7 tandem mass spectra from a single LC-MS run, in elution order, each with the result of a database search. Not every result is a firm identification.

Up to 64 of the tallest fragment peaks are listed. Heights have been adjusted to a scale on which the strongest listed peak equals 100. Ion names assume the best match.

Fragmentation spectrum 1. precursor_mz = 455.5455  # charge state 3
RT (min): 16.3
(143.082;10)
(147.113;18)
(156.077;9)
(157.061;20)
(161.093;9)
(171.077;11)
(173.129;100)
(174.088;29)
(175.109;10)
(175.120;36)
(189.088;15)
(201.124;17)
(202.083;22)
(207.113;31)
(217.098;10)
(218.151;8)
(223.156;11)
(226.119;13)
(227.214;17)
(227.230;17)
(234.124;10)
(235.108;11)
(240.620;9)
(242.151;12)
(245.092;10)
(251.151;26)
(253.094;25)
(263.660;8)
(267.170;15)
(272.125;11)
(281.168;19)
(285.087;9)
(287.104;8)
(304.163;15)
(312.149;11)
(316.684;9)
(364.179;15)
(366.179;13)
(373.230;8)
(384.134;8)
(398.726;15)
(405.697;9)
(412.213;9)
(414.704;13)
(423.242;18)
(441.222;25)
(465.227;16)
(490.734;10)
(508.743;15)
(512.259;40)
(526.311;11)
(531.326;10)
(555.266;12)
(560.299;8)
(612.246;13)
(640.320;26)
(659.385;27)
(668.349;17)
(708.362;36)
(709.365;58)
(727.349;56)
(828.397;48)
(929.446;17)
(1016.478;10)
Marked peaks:
- a2, 174.088
- y1, 175.120
- b2, 202.083
- y2, 304.163
- y5-NH3^2+, 312.149
- y6^2+, 364.179
- y7-H2O^2+, 405.697
- y7^2+, 414.704
- y3, 441.222
- y8^2+, 465.227
- y9^2+, 508.743
- y4, 512.259
- y5, 640.320
- y6, 727.349
- y7, 828.397
- y8, 929.446
- y9, 1016.478
Candidates, best first:
#1 NSFSTTSQAHER (99%)
PTMs: none; Elemental formula: C55H85N19O22; Theoretical neutral mass: 1363.6117 Da; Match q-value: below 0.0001; Organism: Danio rerio; Residues the ladder does not order: N1-S2

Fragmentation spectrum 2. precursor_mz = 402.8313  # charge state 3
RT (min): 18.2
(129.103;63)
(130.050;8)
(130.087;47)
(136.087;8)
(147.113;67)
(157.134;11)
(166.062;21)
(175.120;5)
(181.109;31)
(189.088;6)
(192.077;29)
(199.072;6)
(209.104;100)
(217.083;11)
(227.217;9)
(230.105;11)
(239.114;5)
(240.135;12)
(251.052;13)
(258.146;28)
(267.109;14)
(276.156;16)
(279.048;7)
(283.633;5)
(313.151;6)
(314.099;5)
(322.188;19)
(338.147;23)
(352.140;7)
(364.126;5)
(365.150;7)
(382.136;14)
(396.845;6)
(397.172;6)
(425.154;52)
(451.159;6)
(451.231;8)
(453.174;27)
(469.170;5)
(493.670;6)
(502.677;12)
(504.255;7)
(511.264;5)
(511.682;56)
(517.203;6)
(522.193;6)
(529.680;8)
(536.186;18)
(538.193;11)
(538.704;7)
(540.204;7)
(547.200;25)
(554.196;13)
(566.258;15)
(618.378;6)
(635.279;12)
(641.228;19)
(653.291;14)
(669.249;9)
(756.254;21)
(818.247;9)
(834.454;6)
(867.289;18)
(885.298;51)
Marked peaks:
- y1-H2O, 129.103
- y1-NH3, 130.087
- y1, 147.113
- a2, 157.134
- int. AH-CO, 181.109
- int. SE-CO, 189.088
- int. SE-H2O, 199.072
- int. AH, 209.104
- int. SE, 217.083
- int. HE-CO, 239.114
- int. EC[+45.9877]-CO, 251.052
- y2-H2O, 258.146
- int. HE, 267.109
- y2, 276.156
- int. EC[+45.9877], 279.048
- b5^2+, 283.633
- b3, 322.188
- int. AHE, 338.147
- int. HED-H2O, 364.126
- int. HED, 382.136
- y3, 425.154
- b4, 451.231
- int. AHED, 453.174
- int. HEDS, 469.170
- y8-H2O^2+, 502.677
- y8^2+, 511.682
- y4-H2O, 536.186
- y9-H2O^2+, 538.193
- y9^2+, 547.200
- y4, 554.196
- b5, 566.258
- b6-H2O, 635.279
- y5, 641.228
- b6, 653.291
- y6, 756.254
- y7-H2O, 867.289
- y7, 885.298
Candidates, best first:
#1 LAHEDSEC[+45.9877]EK (90%)

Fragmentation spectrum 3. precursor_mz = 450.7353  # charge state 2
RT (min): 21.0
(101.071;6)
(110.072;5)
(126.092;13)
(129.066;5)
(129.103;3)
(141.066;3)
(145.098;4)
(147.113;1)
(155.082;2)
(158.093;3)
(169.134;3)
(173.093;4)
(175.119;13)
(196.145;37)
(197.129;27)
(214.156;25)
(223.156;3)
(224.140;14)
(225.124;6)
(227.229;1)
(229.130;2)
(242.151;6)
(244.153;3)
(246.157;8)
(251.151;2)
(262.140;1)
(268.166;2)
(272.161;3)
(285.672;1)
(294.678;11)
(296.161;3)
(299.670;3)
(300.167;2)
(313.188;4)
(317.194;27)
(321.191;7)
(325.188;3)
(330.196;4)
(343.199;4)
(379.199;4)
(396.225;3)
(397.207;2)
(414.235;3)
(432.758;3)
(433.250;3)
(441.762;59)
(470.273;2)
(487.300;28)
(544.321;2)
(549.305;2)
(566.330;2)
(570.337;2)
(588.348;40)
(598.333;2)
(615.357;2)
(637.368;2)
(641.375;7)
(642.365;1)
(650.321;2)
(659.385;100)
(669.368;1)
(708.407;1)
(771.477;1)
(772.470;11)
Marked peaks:
- immonium H, 110.072
- y1-H2O, 129.103
- y1, 147.113
- a2, 223.156
- b2, 251.151
- y2, 262.140
- y6, 650.321
Candidates, best first:
#1 HLAVSMDK (50%)
#2 none of these (50%)

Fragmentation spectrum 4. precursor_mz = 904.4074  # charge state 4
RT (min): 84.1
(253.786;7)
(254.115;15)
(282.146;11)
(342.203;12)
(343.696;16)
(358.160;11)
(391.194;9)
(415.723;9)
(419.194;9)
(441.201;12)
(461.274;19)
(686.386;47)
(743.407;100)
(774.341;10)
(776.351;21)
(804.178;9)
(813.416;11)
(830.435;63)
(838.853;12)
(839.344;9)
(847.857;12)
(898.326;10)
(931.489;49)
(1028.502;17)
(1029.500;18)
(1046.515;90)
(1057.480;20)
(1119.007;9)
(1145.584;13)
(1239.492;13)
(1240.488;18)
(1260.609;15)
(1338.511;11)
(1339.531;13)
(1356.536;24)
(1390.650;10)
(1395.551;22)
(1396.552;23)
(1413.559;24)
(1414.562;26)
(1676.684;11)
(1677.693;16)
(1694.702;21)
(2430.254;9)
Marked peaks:
- int. PPS, 282.146
- y7^2+, 343.696
- int. LED, 358.160
- y9^2+, 415.723
- int. PSSF, 419.194
- b4-H2O, 441.201
- y5, 461.274
- y7, 686.386
- y8, 743.407
- y9-NH3, 813.416
- y9, 830.435
- b16-H2O^2+, 838.853
- b16-NH3^2+, 839.344
- b16^2+, 847.857
- y10, 931.489
- y11-H2O, 1028.502
- y11-H2O 13C, 1029.500
- y11, 1046.515
- y12, 1145.584
- y13, 1260.609
- b12, 1356.536
- b13-H2O, 1395.551
- b13-H2O 13C, 1396.552
- b13, 1413.559
- b13 13C, 1414.562
- b16-H2O, 1676.684
- b16-H2O 13C, 1677.693
- b16, 1694.702
Candidates, best first:
#1 EETVNSHNSQDDGPPSPSSFLEDVDTSGPQTGGVK (90%)
PTMs: none; Elemental formula: C149H228N42O63; Theoretical neutral mass: 3613.5928 Da; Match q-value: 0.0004; Organism: Danio rerio; Residues the ladder does not order: E1-D12, P14-S16, P17-E22, P29-Q30, T31-K35

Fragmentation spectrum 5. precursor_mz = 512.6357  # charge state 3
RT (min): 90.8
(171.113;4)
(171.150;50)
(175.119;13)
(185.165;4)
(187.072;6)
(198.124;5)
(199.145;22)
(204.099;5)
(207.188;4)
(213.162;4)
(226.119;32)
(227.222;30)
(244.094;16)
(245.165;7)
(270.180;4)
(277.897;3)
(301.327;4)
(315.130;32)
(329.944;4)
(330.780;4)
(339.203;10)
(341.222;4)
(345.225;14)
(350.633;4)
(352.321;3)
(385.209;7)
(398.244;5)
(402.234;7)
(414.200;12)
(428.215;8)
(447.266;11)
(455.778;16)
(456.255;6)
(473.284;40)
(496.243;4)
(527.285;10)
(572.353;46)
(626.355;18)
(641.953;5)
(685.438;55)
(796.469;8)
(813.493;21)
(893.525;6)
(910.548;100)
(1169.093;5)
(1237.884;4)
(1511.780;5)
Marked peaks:
- int. VA, 171.113
- a2, 171.150
- y1, 175.119
- int. LV-CO, 185.165
- int. AD, 187.072
- int. PQ-CO, 198.124
- b2, 199.145
- int. LV, 213.162
- int. PQ, 226.119
- int. DQ, 244.094
- b3, 270.180
- int. ADQ, 315.130
- int. QIP, 339.203
- int. QLV, 341.222
- y3, 345.225
- b4, 385.209
- int. VADQ, 414.200
- int. ADQI, 428.215
- y8-NH3^2+, 447.266
- y8^2+, 455.778
- y4-NH3, 456.255
- y4, 473.284
- b5-NH3, 496.243
- y5, 572.353
- b6, 626.355
- y6, 685.438
- y7-NH3, 796.469
- y7, 813.493
- y8-NH3, 893.525
- y8, 910.548
Candidates, best first:
#1 VVADQIPQLVQGLR (99%)
PTMs: none; Elemental formula: C68H118N20O20; Theoretical neutral mass: 1534.8831 Da; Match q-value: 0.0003; Organism: Danio rerio; Residues the ladder does not order: Q5-I6, G12-L13

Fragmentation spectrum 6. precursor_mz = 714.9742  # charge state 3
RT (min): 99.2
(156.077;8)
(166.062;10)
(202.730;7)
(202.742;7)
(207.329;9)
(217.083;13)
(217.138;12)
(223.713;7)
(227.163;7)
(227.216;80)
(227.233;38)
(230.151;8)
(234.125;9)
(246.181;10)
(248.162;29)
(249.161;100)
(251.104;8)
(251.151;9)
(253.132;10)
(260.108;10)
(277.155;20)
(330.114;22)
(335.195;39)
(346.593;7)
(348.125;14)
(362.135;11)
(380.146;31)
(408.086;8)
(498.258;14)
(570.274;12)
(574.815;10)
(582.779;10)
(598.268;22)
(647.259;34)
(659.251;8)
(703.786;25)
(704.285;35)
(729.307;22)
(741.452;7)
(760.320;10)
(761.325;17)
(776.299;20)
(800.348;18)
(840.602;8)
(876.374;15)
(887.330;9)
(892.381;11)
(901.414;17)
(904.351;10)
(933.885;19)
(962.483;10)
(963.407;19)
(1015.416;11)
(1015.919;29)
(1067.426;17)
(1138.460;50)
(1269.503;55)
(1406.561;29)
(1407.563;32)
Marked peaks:
- int. DT, 217.083
- y2-H2O, 230.151
- y2, 248.162
- a2, 249.161
- int. YS, 251.104
- int. LH, 251.151
- b2, 277.155
- int. DTM-H2O, 330.114
- y3, 335.195
- int. DTM, 348.125
- int. YDT-H2O, 362.135
- int. YDT, 380.146
- y4, 498.258
- y5, 647.259
- y11^2+, 703.786
- y11^2+ 13C, 704.285
- y12^2+, 760.320
- y6, 776.299
- y14^2+, 876.374
- y7-NH3, 887.330
- y7, 904.351
- y15^2+, 933.885
- y16^2+, 1015.416
- y8, 1067.426
- y9, 1138.460
- y10, 1269.503
- y11, 1406.561
- y11 13C, 1407.563
Candidates, best first:
#1 IYDTMLHMAYQEC[+45.9877]YSTK (90%)
Organism: Danio rerio

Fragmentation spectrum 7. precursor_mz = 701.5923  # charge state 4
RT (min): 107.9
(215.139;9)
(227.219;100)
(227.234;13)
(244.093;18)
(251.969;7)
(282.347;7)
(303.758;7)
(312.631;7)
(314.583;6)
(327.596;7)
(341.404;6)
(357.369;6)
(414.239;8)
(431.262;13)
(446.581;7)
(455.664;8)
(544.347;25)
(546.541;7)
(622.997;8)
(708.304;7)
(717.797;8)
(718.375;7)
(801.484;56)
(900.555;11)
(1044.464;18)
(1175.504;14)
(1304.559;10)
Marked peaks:
- b2, 215.139
- int. EN, 244.093
- y4-NH3, 414.239
- y4, 431.262
- y5, 544.347
- y8, 801.484
- y9, 900.555
- b9, 1044.464
- b10, 1175.504
- b11, 1304.559
Candidates, best first:
#1 ITNDAREDEMEENLDQVGSIIGNLK (90%)
PTMs: none; Elemental formula: C115H191N33O46S; Theoretical neutral mass: 2802.3342 Da; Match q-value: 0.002; Organism: Danio rerio; Residues the ladder does not order: I1-T2, N3-E9, E12-Q16, G18-I20, G22-K25

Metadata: Sampled organism(s): Danio rerio. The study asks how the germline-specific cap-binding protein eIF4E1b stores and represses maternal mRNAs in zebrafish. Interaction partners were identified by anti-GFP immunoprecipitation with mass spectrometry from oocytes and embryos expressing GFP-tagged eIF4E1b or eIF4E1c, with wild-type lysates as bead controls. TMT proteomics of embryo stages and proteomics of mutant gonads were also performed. Enzyme: trypsin. The spectra were recorded with HCD fragmentation.